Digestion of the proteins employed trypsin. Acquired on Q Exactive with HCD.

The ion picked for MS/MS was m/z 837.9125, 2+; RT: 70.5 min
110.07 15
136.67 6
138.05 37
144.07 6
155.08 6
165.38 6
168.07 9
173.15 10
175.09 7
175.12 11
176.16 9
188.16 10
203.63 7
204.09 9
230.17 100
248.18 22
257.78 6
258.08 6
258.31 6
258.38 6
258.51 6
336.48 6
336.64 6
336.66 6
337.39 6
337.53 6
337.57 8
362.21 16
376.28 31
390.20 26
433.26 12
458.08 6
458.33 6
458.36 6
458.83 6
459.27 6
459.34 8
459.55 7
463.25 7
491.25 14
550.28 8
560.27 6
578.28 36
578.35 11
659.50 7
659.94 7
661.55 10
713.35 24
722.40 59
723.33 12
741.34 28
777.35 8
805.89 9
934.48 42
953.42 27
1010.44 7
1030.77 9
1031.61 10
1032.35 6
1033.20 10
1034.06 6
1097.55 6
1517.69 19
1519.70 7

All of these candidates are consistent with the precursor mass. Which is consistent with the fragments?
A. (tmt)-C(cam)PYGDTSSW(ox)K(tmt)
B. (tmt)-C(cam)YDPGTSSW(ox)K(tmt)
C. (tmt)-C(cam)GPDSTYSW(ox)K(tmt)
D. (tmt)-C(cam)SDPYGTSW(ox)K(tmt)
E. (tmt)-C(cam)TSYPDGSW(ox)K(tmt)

E fits best. Matches (b and y ions) = 4 for A, 4 for B, 4 for C, 4 for D and 11 for E.

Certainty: probable, 90%
Fragment matches:
376.28	y1
578.35	y2
722.40	y4
934.48	y6
1097.55	y7
390.20	b1
491.25	b2
578.28	b3
741.34	b4
953.42	b6
1010.44	b7
560.27	b3-H2O
723.33	b4-H2O
362.21	a1
463.25	a2
550.28	a3
713.35	a4
230.17	intact tag